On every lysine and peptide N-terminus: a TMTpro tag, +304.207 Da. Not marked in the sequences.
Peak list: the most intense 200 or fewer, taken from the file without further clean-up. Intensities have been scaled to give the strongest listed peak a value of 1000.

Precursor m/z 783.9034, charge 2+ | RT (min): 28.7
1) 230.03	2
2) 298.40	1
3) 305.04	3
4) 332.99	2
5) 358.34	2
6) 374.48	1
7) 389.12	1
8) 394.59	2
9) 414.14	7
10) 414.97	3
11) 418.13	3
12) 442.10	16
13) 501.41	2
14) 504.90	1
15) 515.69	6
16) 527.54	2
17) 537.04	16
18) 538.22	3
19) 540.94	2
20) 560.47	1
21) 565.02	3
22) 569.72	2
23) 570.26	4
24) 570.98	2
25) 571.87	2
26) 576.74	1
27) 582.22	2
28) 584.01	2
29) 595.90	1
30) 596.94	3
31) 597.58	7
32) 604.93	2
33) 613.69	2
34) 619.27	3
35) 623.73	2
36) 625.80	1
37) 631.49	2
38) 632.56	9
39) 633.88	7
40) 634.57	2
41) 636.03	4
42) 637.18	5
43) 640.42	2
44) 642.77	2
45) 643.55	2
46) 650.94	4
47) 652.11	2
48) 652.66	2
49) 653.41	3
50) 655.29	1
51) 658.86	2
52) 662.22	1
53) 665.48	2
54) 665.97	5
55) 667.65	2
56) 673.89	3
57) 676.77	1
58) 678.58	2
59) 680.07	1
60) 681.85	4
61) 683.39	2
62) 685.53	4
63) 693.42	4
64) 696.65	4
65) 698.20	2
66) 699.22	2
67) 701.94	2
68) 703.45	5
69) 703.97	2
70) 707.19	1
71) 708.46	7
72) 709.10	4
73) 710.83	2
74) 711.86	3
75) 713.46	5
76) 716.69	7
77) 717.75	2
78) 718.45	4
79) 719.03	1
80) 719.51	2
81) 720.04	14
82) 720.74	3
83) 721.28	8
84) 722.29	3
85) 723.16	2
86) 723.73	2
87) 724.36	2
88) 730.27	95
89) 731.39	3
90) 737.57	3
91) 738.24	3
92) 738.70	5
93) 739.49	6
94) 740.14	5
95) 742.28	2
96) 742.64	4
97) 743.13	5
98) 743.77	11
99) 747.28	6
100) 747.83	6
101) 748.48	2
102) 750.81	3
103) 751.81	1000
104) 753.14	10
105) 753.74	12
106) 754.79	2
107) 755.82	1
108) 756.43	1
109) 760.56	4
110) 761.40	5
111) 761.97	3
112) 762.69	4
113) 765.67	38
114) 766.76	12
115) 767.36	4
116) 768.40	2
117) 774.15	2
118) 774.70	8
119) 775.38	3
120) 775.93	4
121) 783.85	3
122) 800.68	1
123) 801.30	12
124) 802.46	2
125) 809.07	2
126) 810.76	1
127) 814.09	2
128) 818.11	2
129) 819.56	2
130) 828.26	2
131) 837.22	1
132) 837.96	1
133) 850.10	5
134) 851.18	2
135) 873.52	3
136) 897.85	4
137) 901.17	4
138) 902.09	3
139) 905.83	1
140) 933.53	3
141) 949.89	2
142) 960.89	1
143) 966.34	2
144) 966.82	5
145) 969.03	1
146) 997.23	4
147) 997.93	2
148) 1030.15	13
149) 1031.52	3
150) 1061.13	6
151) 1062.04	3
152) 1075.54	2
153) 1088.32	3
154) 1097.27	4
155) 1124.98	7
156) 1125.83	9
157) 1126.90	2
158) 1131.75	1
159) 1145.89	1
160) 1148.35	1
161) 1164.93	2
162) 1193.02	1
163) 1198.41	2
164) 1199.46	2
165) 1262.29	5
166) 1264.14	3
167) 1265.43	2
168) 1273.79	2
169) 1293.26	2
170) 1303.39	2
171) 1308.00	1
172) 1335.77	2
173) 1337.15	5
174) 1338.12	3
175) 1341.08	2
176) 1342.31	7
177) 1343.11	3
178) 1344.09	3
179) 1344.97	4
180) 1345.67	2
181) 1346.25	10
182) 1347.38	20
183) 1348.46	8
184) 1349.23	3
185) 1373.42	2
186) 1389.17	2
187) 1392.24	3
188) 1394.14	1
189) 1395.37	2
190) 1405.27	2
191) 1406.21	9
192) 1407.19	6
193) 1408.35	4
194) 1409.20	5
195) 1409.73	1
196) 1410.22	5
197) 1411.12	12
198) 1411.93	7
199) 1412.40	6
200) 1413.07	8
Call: HQM(+15.99)ALEYAAGR (confidence 60%)
Neutral mass: 1565.792 Da
Peak labels: no ion series assigned

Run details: The origin of the sample is Bacillus phage SPO1. The proteins had been digested by trypsin. Instrument and fragmentation method: Orbitrap Eclipse, CID. Fragment masses are of low resolution, good to about 0.5 m/z.